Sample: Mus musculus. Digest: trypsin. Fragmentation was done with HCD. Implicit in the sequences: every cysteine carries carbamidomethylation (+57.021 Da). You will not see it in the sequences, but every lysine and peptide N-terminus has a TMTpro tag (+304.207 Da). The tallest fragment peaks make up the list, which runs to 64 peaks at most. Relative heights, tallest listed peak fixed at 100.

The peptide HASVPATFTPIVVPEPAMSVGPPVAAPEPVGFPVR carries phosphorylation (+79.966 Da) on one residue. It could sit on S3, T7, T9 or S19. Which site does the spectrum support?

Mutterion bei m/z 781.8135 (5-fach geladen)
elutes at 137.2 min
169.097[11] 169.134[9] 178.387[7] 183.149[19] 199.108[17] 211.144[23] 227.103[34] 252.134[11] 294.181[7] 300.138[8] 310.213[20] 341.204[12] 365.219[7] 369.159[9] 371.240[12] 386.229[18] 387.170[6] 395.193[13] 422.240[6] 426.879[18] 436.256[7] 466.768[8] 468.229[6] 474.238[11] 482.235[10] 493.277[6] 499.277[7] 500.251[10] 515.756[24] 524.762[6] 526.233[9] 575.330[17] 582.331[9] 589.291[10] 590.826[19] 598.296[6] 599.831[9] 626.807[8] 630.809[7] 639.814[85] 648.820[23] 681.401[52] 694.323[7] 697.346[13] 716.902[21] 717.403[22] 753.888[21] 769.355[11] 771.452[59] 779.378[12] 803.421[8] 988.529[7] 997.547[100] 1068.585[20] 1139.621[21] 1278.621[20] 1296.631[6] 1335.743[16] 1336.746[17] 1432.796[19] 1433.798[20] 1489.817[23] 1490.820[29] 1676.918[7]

Putting the modification on S3 matches b6++ at 474.238 and b4+ at 779.378; putting it on T7 does not. Ion(s) b6++ at 474.238, b7++ at 524.762 and b4+ at 779.378: match for S3, no match for T9. The observation of b9++ at 648.820, b10++ at 697.346 and b11++ at 753.888 is consistent with S3 and inconsistent with S19. It is on S3, making the peptide HAS[Phospho]VPATFTPIVVPEPAMSVGPPVAAPEPVGFPVR.

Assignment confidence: 99%
Fragment annotation: 997.547: y9+ | 639.814: b9-H2O++ | 771.452: y7+ | 681.401: b4-H3PO4+ | 227.103: internal PE | 1490.820: y15+ 13C | 515.756: b7-H2O++ | 648.820: b9++ | 1489.817: y15+ | 211.144: internal PI | 717.403: y14++ 13C | 1139.621: y11+ | 753.888: b11++ | 716.902: y14++ | 1433.798: y14+ 13C | 1278.621: b9-H2O+ | 310.213: internal PIV | 1068.585: y10+ | 1432.796: y14+ | 183.149: internal PI-CO | 386.229: y7++ | 575.330: y5+ | 1336.746: y13+ 13C | 199.108: internal TP | 1335.743: y13+ | 697.346: b10++ | 395.193: internal PEPA | 371.240: y3+ | 779.378: b4+ | 341.204: b4-H3PO4++ | 474.238: b6++ | 169.097: internal PA | 252.134: internal GPP | 589.291: b8-H2O++ | 582.331: b3-H3PO4+ | 526.233: internal PEPAM | 599.831: b9-H3PO4++ | 300.138: internal PAM | 803.421: b12++ | 365.219: internal PPVA | 436.256: internal PPVAA | 499.277: y9++ | 294.181: internal PPV | 524.762: b7++ | 387.170: internal PAMS | 1296.631: b9+ | 598.296: b8++